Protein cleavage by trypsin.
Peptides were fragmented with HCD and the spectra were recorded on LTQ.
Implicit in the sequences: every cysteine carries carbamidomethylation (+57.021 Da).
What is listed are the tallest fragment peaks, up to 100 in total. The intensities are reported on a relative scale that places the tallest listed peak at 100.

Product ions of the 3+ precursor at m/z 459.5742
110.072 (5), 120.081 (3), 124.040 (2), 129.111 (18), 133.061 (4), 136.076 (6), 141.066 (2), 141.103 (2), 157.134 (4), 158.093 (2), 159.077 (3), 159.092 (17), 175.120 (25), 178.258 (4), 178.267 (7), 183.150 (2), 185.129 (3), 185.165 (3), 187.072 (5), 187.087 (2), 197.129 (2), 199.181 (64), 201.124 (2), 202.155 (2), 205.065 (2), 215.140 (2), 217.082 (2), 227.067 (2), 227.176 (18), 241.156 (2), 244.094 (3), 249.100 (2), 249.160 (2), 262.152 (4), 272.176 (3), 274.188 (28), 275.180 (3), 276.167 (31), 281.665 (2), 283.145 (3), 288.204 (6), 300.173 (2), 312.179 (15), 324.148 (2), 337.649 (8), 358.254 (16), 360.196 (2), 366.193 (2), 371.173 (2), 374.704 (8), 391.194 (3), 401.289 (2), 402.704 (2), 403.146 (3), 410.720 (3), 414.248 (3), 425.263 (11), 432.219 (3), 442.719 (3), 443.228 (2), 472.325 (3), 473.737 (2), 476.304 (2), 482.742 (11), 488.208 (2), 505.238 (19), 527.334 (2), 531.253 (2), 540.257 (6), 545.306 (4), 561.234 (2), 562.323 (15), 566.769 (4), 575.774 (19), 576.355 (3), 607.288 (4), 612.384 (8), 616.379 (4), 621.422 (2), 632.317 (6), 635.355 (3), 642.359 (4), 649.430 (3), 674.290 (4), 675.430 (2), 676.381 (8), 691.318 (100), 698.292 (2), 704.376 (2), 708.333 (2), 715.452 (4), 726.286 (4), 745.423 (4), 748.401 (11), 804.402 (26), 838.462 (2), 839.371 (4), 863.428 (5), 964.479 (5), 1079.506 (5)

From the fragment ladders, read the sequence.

Since the precursor at m/z 459.5742 has charge 3+, its neutral mass is 1375.701 Da.

y ions, from the C-terminus, starting at water plus a proton (19.018):
y1 175.120: +156.102 = R
y2 312.179: +137.059 = H
y3 425.263: +113.084 = L/I
y4 562.323: +137.060 = H
y5 748.401: +186.078 = W
y6 863.428: +115.027 = D
y7 964.479: +101.051 = T
y8 1079.506: +115.027 = D
MH+ exceeds the last y ion by 297.20, corresponding to an unassigned stretch

These singly charged ions give only part of the sequence: <gap 297.20>DTDWHLHR. Mass does not tell L from I, so L stands for either.

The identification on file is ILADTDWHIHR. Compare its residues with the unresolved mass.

- ILA: calculated 297.205, observed 297.20
Peptide mass: 1375.700 Da (calculated).

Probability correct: 99%
Marked peaks: 175.120 y1, 312.179 y2, 425.263 y3, 562.323 y4, 281.665 y4^2, 748.401 y5, 374.704 y5^2, 863.428 y6, 432.219 y6^2, 964.479 y7, 482.742 y7^2, 1079.506 y8, 540.257 y8^2, 575.774 y9^2, 632.317 y10^2, 227.176 b2, 158.093 y1-17, 366.193 y5-17^2, 473.737 y7-18^2, 531.253 y8-18^2, 566.769 y9-18^2, 199.181 a2, 403.146 int(ADTD), 110.072 imm(H), 159.092 imm(W)